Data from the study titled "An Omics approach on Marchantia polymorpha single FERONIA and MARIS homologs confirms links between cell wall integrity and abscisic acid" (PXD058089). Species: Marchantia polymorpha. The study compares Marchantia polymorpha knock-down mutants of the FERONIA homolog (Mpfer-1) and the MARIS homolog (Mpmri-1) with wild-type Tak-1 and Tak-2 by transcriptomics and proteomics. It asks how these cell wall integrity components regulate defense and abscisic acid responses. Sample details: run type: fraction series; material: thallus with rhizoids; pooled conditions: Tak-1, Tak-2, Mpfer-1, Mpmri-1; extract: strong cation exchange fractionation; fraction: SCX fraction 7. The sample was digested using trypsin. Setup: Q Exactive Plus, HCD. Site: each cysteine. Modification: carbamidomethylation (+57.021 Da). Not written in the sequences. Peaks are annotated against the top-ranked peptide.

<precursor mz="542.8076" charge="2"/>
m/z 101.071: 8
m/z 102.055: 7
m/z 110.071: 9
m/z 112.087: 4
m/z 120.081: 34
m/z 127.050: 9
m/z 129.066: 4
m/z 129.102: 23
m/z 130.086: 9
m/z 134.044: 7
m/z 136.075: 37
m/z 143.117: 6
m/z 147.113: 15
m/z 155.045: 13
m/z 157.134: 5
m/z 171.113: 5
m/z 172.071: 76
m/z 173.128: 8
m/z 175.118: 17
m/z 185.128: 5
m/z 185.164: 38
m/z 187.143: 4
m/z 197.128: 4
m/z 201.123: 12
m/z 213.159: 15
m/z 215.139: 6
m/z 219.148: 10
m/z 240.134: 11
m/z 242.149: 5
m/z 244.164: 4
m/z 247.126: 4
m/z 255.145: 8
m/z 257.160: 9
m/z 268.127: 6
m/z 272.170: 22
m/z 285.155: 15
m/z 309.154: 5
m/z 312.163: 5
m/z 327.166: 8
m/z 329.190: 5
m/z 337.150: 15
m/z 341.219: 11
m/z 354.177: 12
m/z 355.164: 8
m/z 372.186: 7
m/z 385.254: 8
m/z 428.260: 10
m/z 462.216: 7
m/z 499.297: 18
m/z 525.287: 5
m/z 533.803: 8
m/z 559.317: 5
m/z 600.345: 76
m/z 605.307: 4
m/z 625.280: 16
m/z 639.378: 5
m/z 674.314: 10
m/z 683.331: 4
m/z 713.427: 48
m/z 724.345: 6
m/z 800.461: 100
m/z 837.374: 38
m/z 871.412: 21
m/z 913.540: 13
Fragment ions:
- 175.118: y1 +R
- 272.170: y2 +P
- 385.254: y3 +L
- 499.297: y4 +N
- 600.345: y5 +T
- 713.427: y6 +I
- 800.461: y7 +S
- 913.540: y8 +L
- 172.071: b2 +GN
- 285.155: b3 +L
- 372.186: b4 +S
- 255.145: y2-NH3
- 155.045: b2-NH3
- 268.127: b3-NH3
- 354.177: b4-H2O
- 355.164: b4-NH3
- 683.331: b7-NH3
- 257.160: a3
- 533.803: precursor-H2O(2+)
- 173.128: LS-CO internal
- 187.143: IT-CO internal
- 197.128: IT-H2O internal
- 201.123: LS internal
- 215.139: IT internal
- 112.087: immonium R-NH3
Candidates:
1. GNLSITNLPR | confident
Mods: none; Share of listed intensity explained: 53%; Bonds covered: 8 of 9; Protein: Ferredoxin--nitrite reductase, chloroplastic (Mp_3g24720, A0AAF6B4F9); Protein positions: 276-285; Order not fixed by the main ion series: G1-N2